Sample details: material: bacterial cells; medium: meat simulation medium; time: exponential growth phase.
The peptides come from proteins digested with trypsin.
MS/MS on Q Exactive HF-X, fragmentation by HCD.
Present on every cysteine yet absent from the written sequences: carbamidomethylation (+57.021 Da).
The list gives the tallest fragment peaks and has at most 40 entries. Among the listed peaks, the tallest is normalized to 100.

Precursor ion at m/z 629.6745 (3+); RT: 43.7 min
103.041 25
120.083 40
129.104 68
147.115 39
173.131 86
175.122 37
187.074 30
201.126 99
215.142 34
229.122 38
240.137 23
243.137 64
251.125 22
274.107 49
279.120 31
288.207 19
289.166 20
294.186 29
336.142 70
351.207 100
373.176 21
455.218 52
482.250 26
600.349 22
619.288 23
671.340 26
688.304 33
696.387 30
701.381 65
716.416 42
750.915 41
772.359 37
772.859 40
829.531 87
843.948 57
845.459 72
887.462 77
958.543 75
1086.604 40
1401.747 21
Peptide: LSGEVSDLQLENADLKR
Reliability: very strong, 99%
Modified residues: none; Elemental formula: C79H135N23O30; Calculated mass: 1885.9745 Da; Precursor mass error: +14.4 ppm; Share of listed intensity explained: 55%; Cleavages seen: 10 of 16; From protein: Uncharacterized protein (BN424_pa0060, Q84EC4); Organism: Carnobacterium maltaromaticum; Neutral mass: 1886.002 Da
Peak annotations:
103.041 25 none
120.083 40 none
129.104 68 none
147.115 39 none
173.131 86 a2
175.122 37 y1
187.074 30 internal GE
201.126 99 b2
215.142 34 internal LE-CO
229.122 38 internal EV
240.137 23 b3-H2O
243.137 64 internal LE
251.125 22 none
274.107 49 internal SGE
279.120 31 none
288.207 19 none
289.166 20 none
294.186 29 none
336.142 70 none
351.207 100 none
373.176 21 internal SGEV
455.218 52 none
482.250 26 none
600.349 22 y10 2+
619.288 23 none
671.340 26 none
688.304 33 none
696.387 30 none
701.381 65 y12 2+
716.416 42 y6
750.915 41 y13 2+
772.359 37 none
772.859 40 none
829.531 87 none
843.948 57 y15 2+
845.459 72 y7
887.462 77 y16 2+
958.543 75 y8
1086.604 40 y9
1401.747 21 y12